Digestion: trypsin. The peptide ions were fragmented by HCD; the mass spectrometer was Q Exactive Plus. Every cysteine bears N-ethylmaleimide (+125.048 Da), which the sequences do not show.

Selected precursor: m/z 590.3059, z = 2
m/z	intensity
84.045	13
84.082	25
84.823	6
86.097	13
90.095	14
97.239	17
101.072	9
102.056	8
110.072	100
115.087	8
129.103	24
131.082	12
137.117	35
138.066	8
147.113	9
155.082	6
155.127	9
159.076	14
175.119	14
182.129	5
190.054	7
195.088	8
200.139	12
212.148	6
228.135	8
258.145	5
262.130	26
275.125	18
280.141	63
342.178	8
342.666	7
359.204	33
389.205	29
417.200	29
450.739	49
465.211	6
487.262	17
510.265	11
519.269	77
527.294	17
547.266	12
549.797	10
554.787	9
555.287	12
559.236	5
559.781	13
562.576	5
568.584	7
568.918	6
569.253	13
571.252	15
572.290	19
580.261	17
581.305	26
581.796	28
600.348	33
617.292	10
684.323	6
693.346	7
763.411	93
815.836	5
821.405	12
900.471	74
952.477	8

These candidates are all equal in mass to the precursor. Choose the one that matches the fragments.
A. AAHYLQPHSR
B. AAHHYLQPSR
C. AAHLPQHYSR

The answer is B, AAHHYLQPSR. For the b and y ions, the match counts are 6 for A, 14 for B and 6 for C.

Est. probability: 99%
Peaks accounted for: y1 at 175.119; y3 at 359.204; y4 at 487.262; y5 at 600.348; y6 at 763.411; y7 at 900.471; y7++ at 450.739; y8++ at 519.269; y9++ at 554.787; b3 at 280.141; b4 at 417.200; b5 at 580.261; b6 at 693.346; b7 at 821.405; y3-NH3 at 342.178; y8-H2O++ at 510.265; b3-H2O at 262.130; a2 at 115.087; a4 at 389.205; p-H2O++ at 581.305; p-NH3++ at 581.796; HH internal at 275.125; imm(Q-NH3) at 84.045; imm(L/I) at 86.097; imm(Q) at 101.072; imm(H) at 110.072; y9++ 13C at 555.287